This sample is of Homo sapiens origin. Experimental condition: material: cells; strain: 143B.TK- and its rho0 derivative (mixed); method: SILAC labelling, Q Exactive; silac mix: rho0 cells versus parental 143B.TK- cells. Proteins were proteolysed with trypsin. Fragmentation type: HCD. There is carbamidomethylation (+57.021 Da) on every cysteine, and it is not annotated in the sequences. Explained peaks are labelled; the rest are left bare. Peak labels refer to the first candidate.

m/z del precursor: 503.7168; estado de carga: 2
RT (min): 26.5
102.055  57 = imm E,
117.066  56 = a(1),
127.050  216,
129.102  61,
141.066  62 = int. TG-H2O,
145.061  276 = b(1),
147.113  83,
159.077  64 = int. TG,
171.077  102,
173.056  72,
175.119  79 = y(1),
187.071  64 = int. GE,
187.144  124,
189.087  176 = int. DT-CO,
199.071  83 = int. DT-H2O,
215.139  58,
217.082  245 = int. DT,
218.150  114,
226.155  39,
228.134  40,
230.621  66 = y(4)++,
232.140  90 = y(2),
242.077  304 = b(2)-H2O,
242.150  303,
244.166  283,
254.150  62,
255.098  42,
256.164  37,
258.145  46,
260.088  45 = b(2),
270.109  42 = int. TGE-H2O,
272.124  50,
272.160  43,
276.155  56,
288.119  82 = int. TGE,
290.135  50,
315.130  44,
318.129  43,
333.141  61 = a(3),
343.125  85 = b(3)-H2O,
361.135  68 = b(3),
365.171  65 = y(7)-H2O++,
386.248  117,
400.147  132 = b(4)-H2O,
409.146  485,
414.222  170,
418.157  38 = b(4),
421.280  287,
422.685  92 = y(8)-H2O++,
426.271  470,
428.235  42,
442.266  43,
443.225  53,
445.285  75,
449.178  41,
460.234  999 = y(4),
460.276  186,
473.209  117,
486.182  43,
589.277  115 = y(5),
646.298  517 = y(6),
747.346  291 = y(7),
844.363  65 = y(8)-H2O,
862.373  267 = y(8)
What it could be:
- (+43.01)-TDTGEPMGR (confidence 0.99)
Elemental formula: C38H63N13O17S; Intensity explained: 53%; Protein: Heat shock protein HSP 90-alpha (HSP90AA1, P07900); Protein positions: 174-182; Order not fixed by the main ion series: P6-M7